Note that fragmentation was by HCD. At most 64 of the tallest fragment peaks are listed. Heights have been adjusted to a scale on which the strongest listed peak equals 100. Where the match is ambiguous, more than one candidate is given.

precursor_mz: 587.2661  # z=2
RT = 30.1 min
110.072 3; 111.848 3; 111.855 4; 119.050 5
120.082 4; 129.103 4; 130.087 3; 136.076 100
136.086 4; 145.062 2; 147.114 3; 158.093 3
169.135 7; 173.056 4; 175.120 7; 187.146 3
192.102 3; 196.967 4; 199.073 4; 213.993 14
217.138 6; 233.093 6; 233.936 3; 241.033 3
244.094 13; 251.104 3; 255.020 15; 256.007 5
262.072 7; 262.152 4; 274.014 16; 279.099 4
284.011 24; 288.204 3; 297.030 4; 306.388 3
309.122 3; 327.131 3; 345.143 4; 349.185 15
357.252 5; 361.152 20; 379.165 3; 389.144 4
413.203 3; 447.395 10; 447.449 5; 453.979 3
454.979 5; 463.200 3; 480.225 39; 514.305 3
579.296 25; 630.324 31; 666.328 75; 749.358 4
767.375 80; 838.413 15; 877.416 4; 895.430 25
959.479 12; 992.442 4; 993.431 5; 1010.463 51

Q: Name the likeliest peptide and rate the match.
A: YN(+0.98)GATSVMSSR
Confidence: secure

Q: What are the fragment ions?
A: imm(Y) = 136.076, internal-N(+0.98)G-CO = 145.062, y1-NH3 = 158.093, internal-N(+0.98)G = 173.056, y1 = 175.120, internal-N(+0.98)GA = 244.094, a2 = 251.104, b2-NH3 = 262.072, y2 = 262.152, b2 = 279.099, internal-N(+0.98)GAT = 345.143, y3 = 349.185, b4-H2O = 389.144, y4-NH3 = 463.200, y4 = 480.225, y5 = 579.296, y6 = 666.328, y7-H2O = 749.358, y7 = 767.375, y8 = 838.413, y9-H2O = 877.416, y9 = 895.430, y10-NH3 = 993.431, y10 = 1010.463

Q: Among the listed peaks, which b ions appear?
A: b2.